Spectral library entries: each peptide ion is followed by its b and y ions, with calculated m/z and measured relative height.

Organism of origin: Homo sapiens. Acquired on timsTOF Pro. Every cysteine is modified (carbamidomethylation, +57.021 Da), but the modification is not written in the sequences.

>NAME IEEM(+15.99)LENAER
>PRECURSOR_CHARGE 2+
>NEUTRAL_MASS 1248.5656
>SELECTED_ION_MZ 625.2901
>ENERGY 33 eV
m/z,I(rel) (%),assignment
243.13,94,b2
372.18,46,b3
489.24,57,y4
618.28,100,y5
731.37,40,y6
878.40,12,y7
1007.45,32,y8
END

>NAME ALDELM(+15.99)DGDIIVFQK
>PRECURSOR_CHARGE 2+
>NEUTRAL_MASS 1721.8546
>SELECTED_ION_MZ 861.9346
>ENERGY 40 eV
m/z,I(rel) (%),assignment
275.17,83,y2
422.24,90,y3
429.20,79,b4
521.31,46,y4
542.28,71,b5
634.39,100,y5
689.32,60,b6
747.48,50,y6
804.34,49,b7
861.37,65,b8
862.50,27,y7
919.52,55,y8
976.39,53,b9
1034.55,94,y9
1089.48,58,b10
1181.59,47,y10
1202.56,10,b11
1294.67,54,y11
1301.63,10,b12
1538.74,46,y13
END

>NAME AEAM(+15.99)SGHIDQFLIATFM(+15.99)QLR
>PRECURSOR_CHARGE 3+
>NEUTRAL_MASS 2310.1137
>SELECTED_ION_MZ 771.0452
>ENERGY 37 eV
m/z,I(rel) (%),assignment
272.12,53,b3
288.20,12,y2
355.69,15,y5²⁺
406.21,16,y6²⁺
416.26,52,y3
419.16,27,b4
498.27,19,y8²⁺
528.72,53,b10²⁺
563.30,100,y4
602.26,63,b11²⁺
658.80,22,b12²⁺
700.27,26,b7
710.37,30,y5
715.34,15,b13²⁺
750.86,41,b14²⁺
811.41,38,y6
813.36,11,b8
882.45,62,y7
903.47,21,y15²⁺
928.38,9,b9
995.53,54,y8
1012.47,20,b18²⁺
1020.51,27,y17²⁺
1056.02,25,y18²⁺
1056.44,30,b10
1120.55,22,y19²⁺
1203.51,41,b11
1255.69,16,y10
1316.59,24,b12
1383.75,12,y11
1429.68,13,b13
END

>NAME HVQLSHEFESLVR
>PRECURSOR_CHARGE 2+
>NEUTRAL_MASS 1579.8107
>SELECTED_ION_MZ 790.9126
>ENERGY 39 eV
m/z,I(rel) (%),assignment
237.13,44,b2
274.19,5,y2
365.19,100,b3
387.27,9,y3
474.30,32,y4
478.28,27,b4
565.31,24,b5
603.35,21,y5
702.37,11,b6
750.41,24,y6
831.41,29,b7
879.46,16,y7
978.48,16,b8
1016.52,30,y8
1103.55,34,y9
1107.52,16,b9
1216.63,11,y10
1344.69,28,y11
1406.71,18,b12
1443.76,20,y12
END

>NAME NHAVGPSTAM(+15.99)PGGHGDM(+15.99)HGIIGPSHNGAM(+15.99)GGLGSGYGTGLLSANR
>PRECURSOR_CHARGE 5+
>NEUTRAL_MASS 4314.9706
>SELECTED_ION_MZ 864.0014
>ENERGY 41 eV
m/z,I(rel) (%),assignment
252.11,100,b2
360.20,47,y3
447.23,88,y4
560.32,54,y5
576.29,35,b6
730.42,11,y7
888.49,45,y9
1193.54,38,b13
END

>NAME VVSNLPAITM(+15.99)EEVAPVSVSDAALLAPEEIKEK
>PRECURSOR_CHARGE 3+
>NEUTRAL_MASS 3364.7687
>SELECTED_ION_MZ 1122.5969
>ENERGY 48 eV
m/z,I(rel) (%),assignment
199.14,59,b2
400.22,46,b4
404.25,15,y3
513.30,100,b5
517.33,32,y4
585.34,60,y10²⁺
610.36,54,b6
646.38,38,y5
656.38,68,y12²⁺
681.39,24,b7
757.41,61,y14²⁺
775.42,62,y6
794.48,38,b8
806.94,59,y15²⁺
872.47,50,y7
895.52,22,b9
943.51,41,y8
948.52,44,y18²⁺
984.04,66,y19²⁺
1033.57,10,y20²⁺
1042.56,36,b10
1056.59,21,y9
1169.68,41,y10
1171.60,39,b11
1236.13,38,y23²⁺
1240.71,21,y11
1286.66,59,y24²⁺
1378.72,35,y26²⁺
1399.71,25,b13
1426.78,24,y13
1427.24,61,y27²⁺
1470.75,20,b14
1483.79,58,y28²⁺
1513.81,41,y14
1584.32,38,y30²⁺
1666.87,38,b16
END

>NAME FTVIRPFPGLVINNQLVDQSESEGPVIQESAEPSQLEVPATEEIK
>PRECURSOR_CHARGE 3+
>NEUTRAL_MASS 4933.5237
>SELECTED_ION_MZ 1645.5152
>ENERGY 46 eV
m/z,I(rel) (%),assignment
518.28,76,y4
690.37,15,y6
787.42,17,y7
1176.10,100,y22²⁺
1284.14,45,y24²⁺
1440.76,15,y13
1647.85,80,b30²⁺
END

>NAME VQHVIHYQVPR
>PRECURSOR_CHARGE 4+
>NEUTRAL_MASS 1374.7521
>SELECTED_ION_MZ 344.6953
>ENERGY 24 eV
m/z,I(rel) (%),assignment
272.17,33,y2
365.19,13,b3
371.24,33,y3
400.21,58,y6²⁺
464.26,28,b4
499.30,55,y4
577.35,100,b5
662.36,36,y5
714.40,37,b6
799.42,32,y6
912.51,28,y7
END

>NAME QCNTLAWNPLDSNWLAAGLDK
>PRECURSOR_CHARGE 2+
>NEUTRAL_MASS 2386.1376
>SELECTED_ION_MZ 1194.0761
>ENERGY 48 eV
m/z,I(rel) (%),assignment
432.25,84,y4
503.28,66,y5
574.32,100,y6
617.27,68,b5
687.40,45,y7
688.31,50,b6
874.39,64,b7
988.43,46,b8
1302.67,20,y12
1399.72,45,y13
END